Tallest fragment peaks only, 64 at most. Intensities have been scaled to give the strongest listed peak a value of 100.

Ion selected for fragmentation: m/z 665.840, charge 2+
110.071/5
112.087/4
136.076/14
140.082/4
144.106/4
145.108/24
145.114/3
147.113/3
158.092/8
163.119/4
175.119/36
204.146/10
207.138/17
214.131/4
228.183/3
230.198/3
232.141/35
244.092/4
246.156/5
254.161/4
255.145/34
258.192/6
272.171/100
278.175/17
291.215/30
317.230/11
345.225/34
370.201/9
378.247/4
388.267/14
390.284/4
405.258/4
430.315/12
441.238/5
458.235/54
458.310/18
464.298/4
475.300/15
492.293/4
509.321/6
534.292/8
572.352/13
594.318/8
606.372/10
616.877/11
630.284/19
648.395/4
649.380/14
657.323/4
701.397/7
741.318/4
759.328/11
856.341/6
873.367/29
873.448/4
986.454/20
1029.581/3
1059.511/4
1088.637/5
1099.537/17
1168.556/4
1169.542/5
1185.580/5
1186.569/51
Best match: (itraq4)-SLLNEGDGEPR [99%]
PTMs: an iTRAQ 4-plex tag on the N-terminus
Theoretical neutral mass: 1329.6646 Da
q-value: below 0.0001
Protein match: Damage-control phosphatase ARMT1 (Armt1, A6H630)
Residues: 97-107
Residues the ladder does not order: G6-D7, G8-E9
Fragment assignments: 175.119 is y1, 272.171 is y2, 458.235 is y4, 630.284 is y6, 759.328 is y7, 873.367 is y8, 986.454 is y9, 1099.537 is y10, 232.141 is b1, 345.225 is b2, 458.310 is b3, 572.352 is b4, 701.397 is b5, 873.448 is b7, 1059.511 is b9, 158.092 is y1-NH3, 254.161 is y2-H2O, 255.145 is y2-NH3, 741.318 is y7-H2O, 856.341 is y8-NH3, 204.146 is a1, 317.230 is a2, 430.315 is a3, 657.323 is prec-NH3(2+), 244.092 is NE internal, 112.087 is immonium R-NH3, 145.108 is tag ion

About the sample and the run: The specimen is from Mus musculus. The sample: material: sperm; itraq mix: Cmtm4 knockout and wild type. The proteins underwent trypsin digestion. Tandem mass spectra were obtained on Q Exactive.